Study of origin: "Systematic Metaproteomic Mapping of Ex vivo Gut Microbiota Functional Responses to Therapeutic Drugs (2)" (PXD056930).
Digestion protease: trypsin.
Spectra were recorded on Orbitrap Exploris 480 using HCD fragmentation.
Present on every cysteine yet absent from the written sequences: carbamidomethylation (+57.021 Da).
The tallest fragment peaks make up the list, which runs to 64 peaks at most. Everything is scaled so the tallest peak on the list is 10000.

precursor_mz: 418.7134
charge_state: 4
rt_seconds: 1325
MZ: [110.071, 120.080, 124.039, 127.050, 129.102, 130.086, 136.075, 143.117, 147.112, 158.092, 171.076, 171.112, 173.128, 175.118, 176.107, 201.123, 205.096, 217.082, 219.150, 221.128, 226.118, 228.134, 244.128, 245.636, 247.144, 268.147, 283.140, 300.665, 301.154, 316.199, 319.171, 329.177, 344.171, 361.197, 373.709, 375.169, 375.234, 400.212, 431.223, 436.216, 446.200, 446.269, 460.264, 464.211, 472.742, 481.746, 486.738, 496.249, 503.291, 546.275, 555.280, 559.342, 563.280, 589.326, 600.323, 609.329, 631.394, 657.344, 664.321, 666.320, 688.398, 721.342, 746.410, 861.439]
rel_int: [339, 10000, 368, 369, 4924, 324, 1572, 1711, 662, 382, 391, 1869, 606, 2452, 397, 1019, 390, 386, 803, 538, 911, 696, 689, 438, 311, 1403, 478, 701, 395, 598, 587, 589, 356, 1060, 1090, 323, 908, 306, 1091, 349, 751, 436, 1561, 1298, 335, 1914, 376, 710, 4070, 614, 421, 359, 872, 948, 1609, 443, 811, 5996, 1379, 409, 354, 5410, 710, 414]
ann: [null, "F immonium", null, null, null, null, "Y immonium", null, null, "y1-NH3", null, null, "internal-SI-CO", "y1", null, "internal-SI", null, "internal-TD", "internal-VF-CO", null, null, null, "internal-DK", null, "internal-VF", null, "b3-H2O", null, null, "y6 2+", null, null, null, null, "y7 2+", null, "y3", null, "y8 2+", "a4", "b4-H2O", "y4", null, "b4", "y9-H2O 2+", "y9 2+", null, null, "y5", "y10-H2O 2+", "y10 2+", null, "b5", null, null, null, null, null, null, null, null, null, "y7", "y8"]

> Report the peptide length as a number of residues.
Number of residues: 15.

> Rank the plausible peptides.
1. GDKYVFTDDKGASIR (0.99)